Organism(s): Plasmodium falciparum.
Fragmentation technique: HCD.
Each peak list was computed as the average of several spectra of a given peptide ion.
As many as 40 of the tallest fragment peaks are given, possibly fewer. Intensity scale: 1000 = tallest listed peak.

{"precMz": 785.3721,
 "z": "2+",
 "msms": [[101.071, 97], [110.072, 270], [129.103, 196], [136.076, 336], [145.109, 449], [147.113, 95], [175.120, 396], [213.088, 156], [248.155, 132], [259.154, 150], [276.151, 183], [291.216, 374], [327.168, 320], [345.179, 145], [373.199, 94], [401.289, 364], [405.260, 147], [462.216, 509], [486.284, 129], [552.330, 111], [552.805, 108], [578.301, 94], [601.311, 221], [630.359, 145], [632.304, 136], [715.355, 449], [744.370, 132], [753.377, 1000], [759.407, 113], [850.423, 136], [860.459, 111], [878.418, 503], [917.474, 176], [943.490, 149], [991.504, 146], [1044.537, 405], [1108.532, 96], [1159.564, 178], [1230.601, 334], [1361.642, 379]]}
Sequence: (itraq4)-MADTM(ox)TENDLLR (prob. 99%)
Modifications: an iTRAQ 4-plex tag on the N-terminus and oxidation on M5
Matched intensity: 47%
Fragment assignments:
whole tag	145.109
y1	175.120
a1	248.155
b1	276.151
y3	401.289
b3	462.216
y5	630.359
p-CH4SO++	753.377
y6	759.407
y7	860.459
y8-CH4SO	943.490
y9-CH4SO	1044.537
y9	1108.532
y10-CH4SO	1159.564
y11-CH4SO	1230.601